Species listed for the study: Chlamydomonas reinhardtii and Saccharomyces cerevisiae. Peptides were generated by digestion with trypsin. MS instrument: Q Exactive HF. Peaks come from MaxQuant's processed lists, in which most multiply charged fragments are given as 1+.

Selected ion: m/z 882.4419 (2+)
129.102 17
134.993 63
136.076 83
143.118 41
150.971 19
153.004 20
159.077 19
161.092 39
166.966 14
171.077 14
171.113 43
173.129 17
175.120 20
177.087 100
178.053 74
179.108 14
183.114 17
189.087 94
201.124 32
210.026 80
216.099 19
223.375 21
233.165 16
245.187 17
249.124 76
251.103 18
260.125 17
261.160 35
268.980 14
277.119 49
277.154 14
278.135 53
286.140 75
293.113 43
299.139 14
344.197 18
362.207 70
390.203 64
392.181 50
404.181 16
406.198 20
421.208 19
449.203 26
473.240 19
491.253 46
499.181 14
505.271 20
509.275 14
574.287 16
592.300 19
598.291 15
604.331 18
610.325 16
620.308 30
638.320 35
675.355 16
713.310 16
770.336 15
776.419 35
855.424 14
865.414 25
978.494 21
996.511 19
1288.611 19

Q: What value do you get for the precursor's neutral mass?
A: Neutral mass: 1762.869 Da; formula: (m/z − 1.00728) × 2.

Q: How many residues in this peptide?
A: 16 residues long.

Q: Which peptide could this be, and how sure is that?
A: GLDYYTGLIYEVVTSA, 99%

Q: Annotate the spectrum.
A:
136.076: imm Y
143.118: a2+
159.077: y2-H2O+
171.113: b2+
177.087: y2+
260.125: y3-H2O+
278.135: y3+
286.140: b3+
392.181: int LDY
406.198: int IYE
421.208: a4+
449.203: b4+
491.253: int YEVV
713.310: b6+
770.336: b7+
865.414: b8-H2O+
978.494: b9-H2O+
996.511: b9+
1288.611: b11+

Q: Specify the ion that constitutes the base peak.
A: The signal at m/z 177.087 corresponds to y2+, namely the last 2 residues (SA), charge 1+.